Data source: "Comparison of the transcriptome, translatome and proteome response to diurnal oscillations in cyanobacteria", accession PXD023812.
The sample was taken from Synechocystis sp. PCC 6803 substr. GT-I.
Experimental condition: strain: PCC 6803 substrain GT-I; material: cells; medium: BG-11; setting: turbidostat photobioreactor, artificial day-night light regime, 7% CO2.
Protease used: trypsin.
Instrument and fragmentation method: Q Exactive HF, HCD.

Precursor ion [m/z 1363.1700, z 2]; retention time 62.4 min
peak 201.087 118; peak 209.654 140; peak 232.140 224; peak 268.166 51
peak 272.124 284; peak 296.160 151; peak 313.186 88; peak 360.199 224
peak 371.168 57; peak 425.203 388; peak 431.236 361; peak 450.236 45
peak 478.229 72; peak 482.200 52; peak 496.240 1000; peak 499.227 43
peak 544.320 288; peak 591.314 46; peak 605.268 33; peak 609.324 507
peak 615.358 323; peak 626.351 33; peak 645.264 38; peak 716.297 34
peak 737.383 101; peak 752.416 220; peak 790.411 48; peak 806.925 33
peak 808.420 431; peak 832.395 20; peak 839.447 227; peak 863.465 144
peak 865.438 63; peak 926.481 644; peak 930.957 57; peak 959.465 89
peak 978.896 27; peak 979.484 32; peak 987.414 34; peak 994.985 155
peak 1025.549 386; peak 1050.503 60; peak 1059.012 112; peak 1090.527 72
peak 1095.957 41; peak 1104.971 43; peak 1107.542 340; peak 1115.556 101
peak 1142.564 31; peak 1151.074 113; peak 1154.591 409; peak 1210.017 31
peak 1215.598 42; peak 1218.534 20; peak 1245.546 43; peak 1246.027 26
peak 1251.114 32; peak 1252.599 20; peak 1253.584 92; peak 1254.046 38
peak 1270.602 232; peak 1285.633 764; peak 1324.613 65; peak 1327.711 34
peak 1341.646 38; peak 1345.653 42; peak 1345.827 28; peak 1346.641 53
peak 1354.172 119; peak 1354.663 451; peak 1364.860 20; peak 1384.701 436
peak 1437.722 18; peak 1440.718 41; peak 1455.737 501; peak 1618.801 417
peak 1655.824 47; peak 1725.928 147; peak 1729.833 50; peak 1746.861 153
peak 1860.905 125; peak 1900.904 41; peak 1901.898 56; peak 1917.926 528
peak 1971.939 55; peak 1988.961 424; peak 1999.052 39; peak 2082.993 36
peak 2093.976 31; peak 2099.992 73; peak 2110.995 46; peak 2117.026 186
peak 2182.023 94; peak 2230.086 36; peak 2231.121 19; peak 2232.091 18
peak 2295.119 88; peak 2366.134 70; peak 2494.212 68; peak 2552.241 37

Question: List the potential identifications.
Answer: (pyro)-QLAEALQAGNQYAVMEVSSHALAQGR, very high, 99%

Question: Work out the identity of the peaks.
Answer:
* 496.240 = b5
* 1285.633 = y12
* 926.481 = y9
* 1917.926 = y18
* 609.324 = b6
* 1455.737 = y14
* 1354.663 = precursor-NH3(2+)
* 1384.701 = y13
* 808.420 = b8
* 1988.961 = y19
* 1618.801 = y15
* 1154.591 = y11
* 425.203 = b4
* 1025.549 = y10
* 431.236 = y4
* 1107.542 = b11
* 615.358 = y6
* 544.320 = y5
* 272.124 = internal AEA
* 1270.602 = b12
* 839.447 = y8
* 232.140 = y2
* 360.199 = y3
* 752.416 = y7
* 2117.026 = y20
* 994.985 = y19(2+)
* 1746.861 = y16
* 296.160 = b3
* 1860.905 = y17
* 1354.172 = precursor-H2O(2+)
* 201.087 = internal AE
* 1151.074 = y22(2+)
* 1059.012 = y20(2+)
* 1115.556 = y21(2+)
* 737.383 = b7
* 2182.023 = b21
* 1253.584 = b12-NH3
* 959.465 = y18(2+)
* 313.186 = internal ALQ
* 2295.119 = b22
* 2099.992 = y20-NH3
* 478.229 = b5-H2O
* 2366.134 = b23
* 2494.212 = b24
* 1324.613 = b13-NH3
* 865.438 = b9
* 1050.503 = y20-NH3(2+)
* 930.957 = y17(2+)
* 371.168 = internal QAGN
* 1901.898 = y18-NH3 isotope
* 1971.939 = y19-NH3
* 268.166 = a3
* 1729.833 = y16-NH3
* 790.411 = b8-H2O
* 591.314 = b6-H2O
* 2110.995 = b20
* 1215.598 = y23(2+)
* 1440.718 = b14
* 1900.904 = y18-NH3
* 1341.646 = b13
* 2230.086 = y21
* 2082.993 = a20
* 1251.114 = y24(2+)
* 979.484 = b10
* 1142.564 = y22-NH3(2+)
* 2093.976 = b20-NH3
* 1252.599 = b12-H2O
* 1437.722 = y14-H2O